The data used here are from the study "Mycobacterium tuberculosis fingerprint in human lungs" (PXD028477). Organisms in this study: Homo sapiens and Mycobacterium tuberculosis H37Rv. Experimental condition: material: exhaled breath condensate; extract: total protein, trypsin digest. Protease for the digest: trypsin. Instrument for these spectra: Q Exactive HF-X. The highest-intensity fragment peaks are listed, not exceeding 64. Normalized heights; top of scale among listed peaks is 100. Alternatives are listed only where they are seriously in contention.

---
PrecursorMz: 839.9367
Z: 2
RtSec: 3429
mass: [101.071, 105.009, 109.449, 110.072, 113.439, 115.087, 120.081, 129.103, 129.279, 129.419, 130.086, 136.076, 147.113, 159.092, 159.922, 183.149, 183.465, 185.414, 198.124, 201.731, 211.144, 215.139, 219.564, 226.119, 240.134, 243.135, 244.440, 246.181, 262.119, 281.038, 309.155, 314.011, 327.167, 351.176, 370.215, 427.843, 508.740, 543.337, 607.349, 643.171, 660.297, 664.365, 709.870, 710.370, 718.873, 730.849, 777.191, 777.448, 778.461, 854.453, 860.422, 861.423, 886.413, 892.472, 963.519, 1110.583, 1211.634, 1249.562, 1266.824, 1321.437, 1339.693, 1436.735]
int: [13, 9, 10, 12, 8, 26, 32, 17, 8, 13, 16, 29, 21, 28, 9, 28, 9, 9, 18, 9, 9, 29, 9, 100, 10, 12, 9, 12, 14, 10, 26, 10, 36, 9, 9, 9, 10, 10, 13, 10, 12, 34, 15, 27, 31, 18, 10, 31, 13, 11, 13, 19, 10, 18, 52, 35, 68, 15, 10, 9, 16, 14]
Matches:
* ELPQTFADLGPTYVK, probability 99%
PTMs: none
Mass error: -1.5 ppm
Bond coverage: 11 of 14
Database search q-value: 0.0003
Protein's organism: Mycobacterium tuberculosis
Peaks accounted for: [(147.113, "y1"), (246.181, "y2"), (607.349, "y5"), (664.365, "y6"), (777.448, "y7"), (892.472, "y8"), (963.519, "y9"), (1110.583, "y10"), (1211.634, "y11"), (1339.693, "y12"), (1436.735, "y13"), (718.873, "y13++"), (243.135, "b2"), (129.103, "y1-H2O"), (130.086, "y1-NH3"), (709.870, "y13-H2O++"), (710.370, "y13-NH3++"), (215.139, "a2"), (183.149, "internal-LP-CO"), (198.124, "internal-PQ-CO"), (211.144, "internal-LP"), (226.119, "internal-PQ"), (309.155, "internal-PQT-H2O"), (327.167, "internal-PQT"), (660.297, "internal-PQTFAD"), (101.071, "immonium Q"), (120.081, "immonium F"), (136.076, "immonium Y")]